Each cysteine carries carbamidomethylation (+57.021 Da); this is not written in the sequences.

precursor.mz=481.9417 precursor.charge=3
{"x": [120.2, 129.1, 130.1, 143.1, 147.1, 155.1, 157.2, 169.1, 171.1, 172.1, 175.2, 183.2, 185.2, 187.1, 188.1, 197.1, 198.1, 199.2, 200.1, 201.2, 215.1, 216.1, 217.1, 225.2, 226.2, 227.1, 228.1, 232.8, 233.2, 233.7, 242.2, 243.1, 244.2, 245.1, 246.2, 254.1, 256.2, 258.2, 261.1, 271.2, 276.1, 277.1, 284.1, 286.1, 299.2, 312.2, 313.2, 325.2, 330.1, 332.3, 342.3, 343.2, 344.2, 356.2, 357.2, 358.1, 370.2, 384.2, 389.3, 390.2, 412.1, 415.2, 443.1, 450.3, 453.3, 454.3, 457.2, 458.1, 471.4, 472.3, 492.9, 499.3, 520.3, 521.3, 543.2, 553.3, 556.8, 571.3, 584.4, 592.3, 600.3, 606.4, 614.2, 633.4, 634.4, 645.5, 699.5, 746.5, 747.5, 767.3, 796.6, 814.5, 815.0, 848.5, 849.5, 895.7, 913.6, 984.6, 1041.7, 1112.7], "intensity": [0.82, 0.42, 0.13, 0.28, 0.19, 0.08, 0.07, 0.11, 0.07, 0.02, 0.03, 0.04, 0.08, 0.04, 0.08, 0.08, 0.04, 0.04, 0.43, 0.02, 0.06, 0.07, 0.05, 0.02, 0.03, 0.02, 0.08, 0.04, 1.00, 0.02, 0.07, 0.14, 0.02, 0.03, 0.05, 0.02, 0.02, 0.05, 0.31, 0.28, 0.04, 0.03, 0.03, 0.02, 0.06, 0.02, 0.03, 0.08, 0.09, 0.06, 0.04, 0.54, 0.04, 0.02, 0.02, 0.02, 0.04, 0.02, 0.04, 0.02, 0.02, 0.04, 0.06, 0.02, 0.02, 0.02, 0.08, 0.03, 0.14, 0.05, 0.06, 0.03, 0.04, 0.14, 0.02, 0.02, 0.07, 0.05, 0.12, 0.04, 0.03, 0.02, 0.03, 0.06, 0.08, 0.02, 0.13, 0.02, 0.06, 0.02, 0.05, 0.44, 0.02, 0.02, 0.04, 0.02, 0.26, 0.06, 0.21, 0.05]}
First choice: FLAAGAVDDLKPVK
Chance of being right: 99%
PTMs: none; Monoisotopic mass: 1442.8133 Da; Precursor error: -6.9 ppm; From protein: asparagine synthase (glutamine-hydrolyzing) (AB1Y20_021799, A0AB34JMG7); Observed mass: 1442.803 Da; Order not fixed by the main ion series: F1-L2
Fragment assignments: 233.2 = a2; 120.2 = imm. F; 343.2 = y3; 814.5 = y7; 129.1 = y1-H2O; 261.1 = b2; 913.6 = y8; 1041.7 = y10; 147.1 = y1; 471.4 = y4; 521.3 = y10^2; 243.1 = b2-H2O; 699.5 = y6; 584.4 = y5; 325.2 = y3-H2O; 228.1 = y2-H2O; 332.3 = b3; 492.9 = y9^2; 984.6 = y9; 472.3 = y4 isotope; 246.2 = y2; 1112.7 = y11; 453.3 = y4-H2O

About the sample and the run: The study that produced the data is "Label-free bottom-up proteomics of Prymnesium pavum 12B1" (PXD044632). Biological source: Prymnesium parvum. Sample details: strain: 12B1; material: lyophilized cell pellet; extract: tryptic peptides (urea/SDS lysate). Enzymatic digestion was performed using trypsin. MS instrument: Orbitrap Fusion | fragmentation: HCD. Fragment m/z values are accurate only to about 0.5.